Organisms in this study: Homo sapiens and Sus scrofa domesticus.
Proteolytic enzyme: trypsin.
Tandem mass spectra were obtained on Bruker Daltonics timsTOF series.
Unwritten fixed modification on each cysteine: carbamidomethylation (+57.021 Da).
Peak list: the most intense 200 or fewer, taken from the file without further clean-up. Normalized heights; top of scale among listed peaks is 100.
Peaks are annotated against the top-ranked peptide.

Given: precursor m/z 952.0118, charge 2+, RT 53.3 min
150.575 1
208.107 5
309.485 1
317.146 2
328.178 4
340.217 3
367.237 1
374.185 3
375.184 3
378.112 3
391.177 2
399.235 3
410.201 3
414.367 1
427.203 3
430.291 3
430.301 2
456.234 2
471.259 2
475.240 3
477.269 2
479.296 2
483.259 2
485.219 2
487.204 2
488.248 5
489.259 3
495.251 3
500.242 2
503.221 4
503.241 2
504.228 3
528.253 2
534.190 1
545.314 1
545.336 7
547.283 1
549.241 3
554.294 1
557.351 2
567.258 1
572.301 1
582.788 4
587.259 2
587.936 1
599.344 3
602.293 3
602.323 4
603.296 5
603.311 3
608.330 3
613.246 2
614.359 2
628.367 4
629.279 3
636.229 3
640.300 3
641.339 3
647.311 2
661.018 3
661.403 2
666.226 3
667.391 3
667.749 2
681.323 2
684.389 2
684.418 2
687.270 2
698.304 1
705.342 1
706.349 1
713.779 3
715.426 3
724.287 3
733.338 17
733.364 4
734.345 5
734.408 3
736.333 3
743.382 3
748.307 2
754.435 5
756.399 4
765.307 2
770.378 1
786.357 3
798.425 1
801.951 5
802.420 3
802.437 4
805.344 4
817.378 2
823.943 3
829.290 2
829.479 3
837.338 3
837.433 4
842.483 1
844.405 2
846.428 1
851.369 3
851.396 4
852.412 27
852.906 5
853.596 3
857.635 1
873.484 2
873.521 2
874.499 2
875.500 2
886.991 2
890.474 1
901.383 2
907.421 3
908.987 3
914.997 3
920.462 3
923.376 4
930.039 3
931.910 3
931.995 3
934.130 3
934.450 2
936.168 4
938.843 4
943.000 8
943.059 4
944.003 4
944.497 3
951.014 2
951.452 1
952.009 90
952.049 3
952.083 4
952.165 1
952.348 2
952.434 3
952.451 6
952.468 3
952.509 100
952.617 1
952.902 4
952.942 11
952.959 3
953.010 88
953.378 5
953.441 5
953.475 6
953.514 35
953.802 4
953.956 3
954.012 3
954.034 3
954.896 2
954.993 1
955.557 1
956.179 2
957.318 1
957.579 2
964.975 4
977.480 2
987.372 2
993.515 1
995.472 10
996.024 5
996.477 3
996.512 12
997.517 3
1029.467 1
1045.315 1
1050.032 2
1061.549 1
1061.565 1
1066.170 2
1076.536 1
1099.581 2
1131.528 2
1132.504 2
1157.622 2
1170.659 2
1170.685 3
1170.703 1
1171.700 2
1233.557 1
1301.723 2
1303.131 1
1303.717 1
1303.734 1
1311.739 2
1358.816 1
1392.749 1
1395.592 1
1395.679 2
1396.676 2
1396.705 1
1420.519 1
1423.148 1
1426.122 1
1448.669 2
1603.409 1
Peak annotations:
430.301 y4
545.336 y5
1170.685 y11
1301.723 y12
829.479 y15^2
374.185 b3
503.221 b4
602.293 b5
733.338 b6
756.399 y14-H2O^2
485.219 b4-H2O
705.342 a6
943.000 prec-H2O^2
952.009 prec^2
504.228 b4 13C
706.349 a6 13C
734.345 b6 13C
Best candidate: MNKEVMPSIQSLDALVK - strong
Modified residues: none
Bonds covered: 7 of 16
Protein match: Gastrokine-1 (GKN1, Q9NS71)
Species: Homo sapiens
Residues whose order the peaks leave open: M1-N2, P7-L12, A14-K17